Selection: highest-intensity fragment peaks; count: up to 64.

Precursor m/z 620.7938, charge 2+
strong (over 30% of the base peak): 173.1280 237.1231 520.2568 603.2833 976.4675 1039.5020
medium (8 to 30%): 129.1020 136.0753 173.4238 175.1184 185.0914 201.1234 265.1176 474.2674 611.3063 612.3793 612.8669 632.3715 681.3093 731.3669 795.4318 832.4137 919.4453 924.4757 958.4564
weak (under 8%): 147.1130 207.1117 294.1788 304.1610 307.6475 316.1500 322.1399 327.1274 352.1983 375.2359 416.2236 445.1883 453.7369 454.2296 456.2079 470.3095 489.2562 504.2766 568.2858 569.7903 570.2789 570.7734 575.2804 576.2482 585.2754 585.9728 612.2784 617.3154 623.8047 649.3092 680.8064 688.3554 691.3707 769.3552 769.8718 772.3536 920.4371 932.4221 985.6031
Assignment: TYGSTQEGIER, 99%
Monoisotopic mass: 1239.5731 Da | Precursor mass error: -0.1 ppm | Matched intensity: 42% | Bonds covered: 7 of 10 | Observed mass: 1239.573 Da
Assigned peaks: imm. Y = 136.0753, y1 = 175.1184, a2 = 237.1231, b2 = 265.1176, y2 = 304.1610, b3 = 322.1399, y4 = 474.2674, precursor-17^2 = 612.2784, y6 = 731.3669, y7 = 832.4137, y8 = 919.4453, y9-18 = 958.4564, y9 = 976.4675

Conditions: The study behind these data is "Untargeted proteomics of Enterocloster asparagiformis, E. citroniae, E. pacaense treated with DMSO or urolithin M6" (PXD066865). Recorded for this sample: material: cell lysate; treatment: vehicle (DMSO); time: 4 h. Enzyme: trypsin. The mass spectrometer was Orbitrap Fusion.